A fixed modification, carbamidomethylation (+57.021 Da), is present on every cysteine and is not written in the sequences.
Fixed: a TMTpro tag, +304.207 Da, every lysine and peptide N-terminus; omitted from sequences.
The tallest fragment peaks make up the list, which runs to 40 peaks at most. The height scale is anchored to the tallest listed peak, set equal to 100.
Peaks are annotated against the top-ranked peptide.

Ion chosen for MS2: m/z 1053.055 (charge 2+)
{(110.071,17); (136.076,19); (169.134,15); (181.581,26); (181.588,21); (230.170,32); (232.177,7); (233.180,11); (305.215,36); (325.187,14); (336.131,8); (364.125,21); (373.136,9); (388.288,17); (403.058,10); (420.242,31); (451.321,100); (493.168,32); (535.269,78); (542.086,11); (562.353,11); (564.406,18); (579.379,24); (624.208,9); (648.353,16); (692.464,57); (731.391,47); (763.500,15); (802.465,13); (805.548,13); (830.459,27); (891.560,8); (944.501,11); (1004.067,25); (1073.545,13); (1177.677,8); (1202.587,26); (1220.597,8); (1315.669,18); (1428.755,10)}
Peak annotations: 451.32 y1 +K, 579.38 y2 +Q, 692.46 y3 +L, 805.55 y4 +I, 1177.68 y7 +NEE, 420.24 b1 +D, 535.27 b2 +D, 648.35 b3 +I, 562.35 y2-NH3, 731.39 b4-H3PO4, 830.46 b5-H3PO4, 944.50 b6-H3PO4, 1073.55 b7-H3PO4, 1202.59 b8-H3PO4, 1315.67 b9-H3PO4, 1428.76 b10-H3PO4, 1004.07 p-H3PO4++, 373.14 internal NEE, 305.22 intact tag
Peptide matches: {"DDIT[+79.9663]VNEEILQK": "confident"}
Mods: phosphorylation on T4
Molecular formula: C76[13C]14H152N17[15N]4O33P
Share of listed intensity explained: 63%
Bonds covered: 8 of 11
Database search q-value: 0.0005
Protein match: asparagine--tRNA ligase (PF3D7_0211800, O96198)
Position in protein: 5-16
Measured neutral mass: 2104.095 Da
Residues whose order the peaks leave open: T4-V5, N6-E8

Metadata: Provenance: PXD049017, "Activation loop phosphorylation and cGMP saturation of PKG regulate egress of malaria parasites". Sample organism: Plasmodium falciparum 3D7. Recorded for this sample: strain: 3D7; material: schizonts; treatment: compound 2 for 2 h then washout for 15 min; extract: phosphopeptides (SMOAC TiO2 and Fe-NTA), high pH reversed-phase fraction; tmt mix: PKG-GFP control, pkg T695A and pkg T695E lines (rapamycin treated), 3 biological x 2 technical replicates; fraction: 4. The protease here was trypsin. Spectra from Orbitrap Eclipse, fragmentation method HCD.